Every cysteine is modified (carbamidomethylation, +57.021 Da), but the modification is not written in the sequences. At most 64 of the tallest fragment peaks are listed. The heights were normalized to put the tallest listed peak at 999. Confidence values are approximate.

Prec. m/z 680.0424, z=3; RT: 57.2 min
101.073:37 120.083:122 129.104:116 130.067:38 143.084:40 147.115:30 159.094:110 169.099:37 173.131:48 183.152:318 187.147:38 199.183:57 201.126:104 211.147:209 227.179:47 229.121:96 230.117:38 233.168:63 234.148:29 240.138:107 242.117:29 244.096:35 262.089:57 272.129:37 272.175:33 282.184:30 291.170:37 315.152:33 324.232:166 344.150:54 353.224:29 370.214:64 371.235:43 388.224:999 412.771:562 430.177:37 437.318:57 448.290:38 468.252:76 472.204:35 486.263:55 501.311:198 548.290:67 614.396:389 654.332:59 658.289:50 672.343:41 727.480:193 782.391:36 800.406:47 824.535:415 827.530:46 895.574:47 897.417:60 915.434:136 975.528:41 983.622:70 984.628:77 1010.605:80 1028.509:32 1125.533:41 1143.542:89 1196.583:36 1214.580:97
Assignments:
mz,ion
101.073,immonium Q
129.104,y1-H2O
147.115,y1
159.094,immonium W
169.099,internal-AP
183.152,internal-PI-CO
199.183,internal-II-CO
201.126,internal-LD-CO
211.147,internal-PI
227.179,internal-II
229.121,internal-LD
234.148,y2
240.138,b2-H2O
242.117,internal-PGS
244.096,internal-QD
282.184,internal-API
291.170,y3
315.152,internal-WQ
324.232,internal-PII
344.150,internal-DLD
353.224,b3-H2O
370.214,y4-H2O
371.235,b3
388.224,y4
412.771,y8^2+
430.177,internal-DWQ
437.318,internal-PIII
448.290,y9^2+
468.252,b4-H2O
486.263,b4
501.311,y5
614.396,y6
654.332,b5-H2O
672.343,b5
727.480,y7
782.391,b6-H2O
800.406,b6
824.535,y8
895.574,y9
897.417,b7-H2O
915.434,b7
1010.605,y10
1125.533,b9-H2O
1143.542,b9
1196.583,b10-H2O
1214.580,b10
ID: EKLDWQDLDAPIIIPGSK (firm)
Precursor error: +13.3 ppm
Intensity explained: 86%
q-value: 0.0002

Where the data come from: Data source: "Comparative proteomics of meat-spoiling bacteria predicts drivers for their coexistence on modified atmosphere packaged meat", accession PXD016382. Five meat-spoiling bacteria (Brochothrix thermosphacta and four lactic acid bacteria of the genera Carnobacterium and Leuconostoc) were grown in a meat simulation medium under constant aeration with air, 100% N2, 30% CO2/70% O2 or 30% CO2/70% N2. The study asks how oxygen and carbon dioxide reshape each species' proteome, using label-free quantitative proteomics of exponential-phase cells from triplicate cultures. Experimental condition: material: bacterial cells; medium: meat simulation medium; time: exponential growth phase. Proteins were digested with trypsin. Fragmentation: HCD; instrument: Q Exactive HF-X.